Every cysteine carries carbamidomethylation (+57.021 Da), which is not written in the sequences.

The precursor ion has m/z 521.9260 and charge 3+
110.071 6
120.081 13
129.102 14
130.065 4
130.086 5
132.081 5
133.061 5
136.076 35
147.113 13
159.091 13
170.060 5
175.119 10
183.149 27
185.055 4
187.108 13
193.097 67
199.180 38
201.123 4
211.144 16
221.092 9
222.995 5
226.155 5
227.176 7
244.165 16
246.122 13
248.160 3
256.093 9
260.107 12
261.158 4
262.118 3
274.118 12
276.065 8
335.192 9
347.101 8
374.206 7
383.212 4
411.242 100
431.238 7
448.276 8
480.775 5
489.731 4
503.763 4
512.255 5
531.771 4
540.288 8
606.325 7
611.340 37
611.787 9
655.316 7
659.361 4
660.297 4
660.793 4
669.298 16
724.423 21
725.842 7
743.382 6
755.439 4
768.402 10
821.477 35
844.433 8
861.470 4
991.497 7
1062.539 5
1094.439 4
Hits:
1. IIDCAFTHTFNPK, firm
PTMs: only the fixed ones
Error: +0.7 ppm
Explained intensity: 26%
Bond coverage: 10 of 12
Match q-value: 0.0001
Observed mass: 1562.756 Da
Ion assignments: imm. H 110.071 | imm. F 120.081 | y1-H2O 129.102 | y1-NH3 130.086 | y1 147.113 | a2 199.180 | y2-H2O 226.155 | b2 227.176 | y2 244.165 | internal DCA 347.101 | y9 2+ 531.771 | y5 606.325 | y10 2+ 611.787 | y11-H2O 2+ 660.297 | y11-H2O 2+ isotope 660.793 | y11 2+ 669.298 | y12 2+ 725.842 | y6 743.382 | y7 844.433 | y8 991.497 | y9 1062.539

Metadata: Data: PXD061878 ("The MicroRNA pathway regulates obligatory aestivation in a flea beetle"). Species: Psylliodes chrysocephalus. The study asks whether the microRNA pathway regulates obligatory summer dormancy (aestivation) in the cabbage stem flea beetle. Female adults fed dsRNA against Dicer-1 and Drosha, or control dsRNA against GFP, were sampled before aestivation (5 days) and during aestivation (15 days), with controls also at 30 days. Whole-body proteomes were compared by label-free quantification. Sample details: material: whole body, adult females (pool of 4). enzyme=trypsin. The measurements used Q Exactive as the mass spectrometer and HCD for fragmentation.